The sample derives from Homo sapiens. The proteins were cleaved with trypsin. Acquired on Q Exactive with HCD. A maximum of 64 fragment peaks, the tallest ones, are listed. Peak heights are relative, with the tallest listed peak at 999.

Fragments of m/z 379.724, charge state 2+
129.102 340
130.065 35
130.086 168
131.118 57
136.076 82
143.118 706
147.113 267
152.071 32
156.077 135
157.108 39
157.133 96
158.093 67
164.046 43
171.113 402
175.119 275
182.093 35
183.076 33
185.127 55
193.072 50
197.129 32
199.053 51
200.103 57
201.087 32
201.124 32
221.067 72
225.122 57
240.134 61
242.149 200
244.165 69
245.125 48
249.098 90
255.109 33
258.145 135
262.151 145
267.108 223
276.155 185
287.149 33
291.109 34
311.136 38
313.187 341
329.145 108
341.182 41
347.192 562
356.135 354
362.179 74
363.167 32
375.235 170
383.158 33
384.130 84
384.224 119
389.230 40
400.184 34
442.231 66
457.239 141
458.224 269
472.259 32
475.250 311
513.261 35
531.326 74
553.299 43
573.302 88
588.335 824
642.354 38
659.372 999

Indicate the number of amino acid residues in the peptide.
Its length is 7 residues.

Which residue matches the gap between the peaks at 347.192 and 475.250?
The peaks are 128.058 apart, matching glutamine (Q) with residue mass 128.059.

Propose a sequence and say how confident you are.
VALQAEK (confidence 99%)

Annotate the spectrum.
147.113 = y1, 276.155 = y2, 347.192 = y3, 475.250 = y4, 588.335 = y5, 659.372 = y6, 171.113 = b2, 129.102 = y1-H2O, 130.086 = y1-NH3, 258.145 = y2-H2O, 457.239 = y4-H2O, 458.224 = y4-NH3, 143.118 = a2, 157.133 = int(AL-CO), 183.076 = int(AE-H2O), 185.127 = int(AL), 200.103 = int(QA), 201.087 = int(AE), 242.149 = int(LQ), 311.136 = int(QAE-H2O), 313.187 = int(ALQ), 329.145 = int(QAE), 384.224 = int(ALQA), 442.231 = int(LQAE)

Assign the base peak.
mz=659.372; ion=y6; description=the last 6 residues (ALQAEK), charge 1+